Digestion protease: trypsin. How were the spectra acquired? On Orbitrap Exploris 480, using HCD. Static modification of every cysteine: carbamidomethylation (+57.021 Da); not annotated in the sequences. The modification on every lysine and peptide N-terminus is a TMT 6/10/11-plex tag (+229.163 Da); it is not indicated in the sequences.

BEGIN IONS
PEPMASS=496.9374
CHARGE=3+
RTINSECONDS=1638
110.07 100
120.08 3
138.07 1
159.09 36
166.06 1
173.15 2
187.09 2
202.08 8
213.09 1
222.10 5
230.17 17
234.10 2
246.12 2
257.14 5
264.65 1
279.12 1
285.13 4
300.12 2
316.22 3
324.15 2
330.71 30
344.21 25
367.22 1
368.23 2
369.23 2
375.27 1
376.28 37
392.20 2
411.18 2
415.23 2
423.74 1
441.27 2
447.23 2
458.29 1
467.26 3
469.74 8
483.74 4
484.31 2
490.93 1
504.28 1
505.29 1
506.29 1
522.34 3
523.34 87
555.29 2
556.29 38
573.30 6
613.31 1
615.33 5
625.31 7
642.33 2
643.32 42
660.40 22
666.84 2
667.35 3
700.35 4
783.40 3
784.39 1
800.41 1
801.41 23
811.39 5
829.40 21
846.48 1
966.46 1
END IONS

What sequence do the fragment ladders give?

The precursor sits at m/z 496.9374 with charge 3+, so the neutral mass is 1487.790 Da.

The y series goes from the C-terminus, and its starting value is water plus a proton (19.018):
y1 376.28: +357.26 = K(+229.16)
y2 523.34: +147.06 = F
y3 660.40: +137.06 = H
y4 846.48: +186.08 = W
Spacing between the final y ion and MH+: 642.32 = a gap that this step does not resolve

b series | from N-terminus | start H+ (1.007):
b1 344.21: +343.20 = N with the terminal +229.16
b2 441.27: +97.06 = P
b3 556.29: +115.02 = D
b4 643.32: +87.03 = S
b5 829.40: +186.08 = W
b6 966.46: +137.06 = H
From the end of the b ladder to the whole peptide (MH+, less water): 504.33 = a gap that may be F + K(+229.16) (this step gives no order)

Calculated mass 1487.793 Da; matched peptide NPDSWHFK.

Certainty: 99%
Peaks accounted for: imm(H) = 110.07 | imm(F) = 120.08 | imm(W) = 159.09 | internal PD = 213.09 | cleaved tag = 230.17 | internal HF-CO = 257.14 | internal HF = 285.13 | internal PDS = 300.12 | a_1 = 316.22 | internal WH = 324.15 | y_3^2 = 330.71 | b_1 = 344.21 | y_1 = 376.28 | internal SWH = 411.18 | y_4-NH3^2 = 415.23 | y_4^2 = 423.74 | b_2 = 441.27 | y_5^2 = 467.26 | b_6^2 = 483.74 | parent-H2O^3 = 490.93 | y_2 = 523.34 | b_3 = 556.29 | y_7^2 = 573.30 | a_4 = 615.33 | b_4-H2O = 625.31 | b_4 = 643.32 | y_3 = 660.40 | a_5 = 801.41 | b_5-H2O = 811.39 | b_5 = 829.40 | y_4 = 846.48 | b_6 = 966.46